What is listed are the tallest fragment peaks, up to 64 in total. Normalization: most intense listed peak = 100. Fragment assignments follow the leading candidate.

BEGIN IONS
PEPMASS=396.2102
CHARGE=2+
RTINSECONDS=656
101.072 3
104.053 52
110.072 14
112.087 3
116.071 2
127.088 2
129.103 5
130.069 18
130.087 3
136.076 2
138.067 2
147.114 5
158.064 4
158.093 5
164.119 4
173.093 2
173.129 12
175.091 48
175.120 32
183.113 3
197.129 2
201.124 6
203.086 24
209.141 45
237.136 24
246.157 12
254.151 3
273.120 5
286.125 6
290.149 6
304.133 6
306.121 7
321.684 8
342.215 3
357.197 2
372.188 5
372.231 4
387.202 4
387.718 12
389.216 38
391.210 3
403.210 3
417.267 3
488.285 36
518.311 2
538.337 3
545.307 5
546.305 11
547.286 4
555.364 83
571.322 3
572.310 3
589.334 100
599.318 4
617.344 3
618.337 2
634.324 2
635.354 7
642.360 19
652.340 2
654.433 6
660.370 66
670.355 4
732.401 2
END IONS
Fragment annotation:
175.120,y1 +R
290.149,y2 +D
389.216,y3 +V
488.285,y4 +V
589.334,y5 +T
660.370,y6 +A
203.086,b2 +MA
304.133,b3 +T
158.093,y1-NH3
273.120,y2-NH3
372.188,y3-NH3
571.322,y5-H2O
572.310,y5-NH3
642.360,y6-H2O
321.684,y6-H2O 2+
286.125,b3-H2O
175.091,a2
387.202,parent-H2O 2+
173.093,internal AT
173.129,internal TV-CO
183.113,internal TV-H2O
201.124,internal TV
104.053,immonium M
112.087,immonium R-NH3
Best match: MATVVDR, firm, 99%
Modifications: none; Elemental formula: C32H58N10O11S; Calculated mass: 790.4007 Da; Precursor error: +6.5 ppm; Taxon: Nitratidesulfovibrio vulgaris; Observed mass: 790.406 Da

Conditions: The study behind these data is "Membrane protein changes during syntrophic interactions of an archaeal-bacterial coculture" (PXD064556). The study covers Nitratidesulfovibrio vulgaris str. Hildenborough and Methanococcus maripaludis S2. Conditions of this sample: material: whole cells; medium: CCMA medium, anaerobic, 37 °C; time: stationary phase. The protease used was trypsin. Peptides were fragmented with HCD and the spectra were recorded on Orbitrap Exploris 480.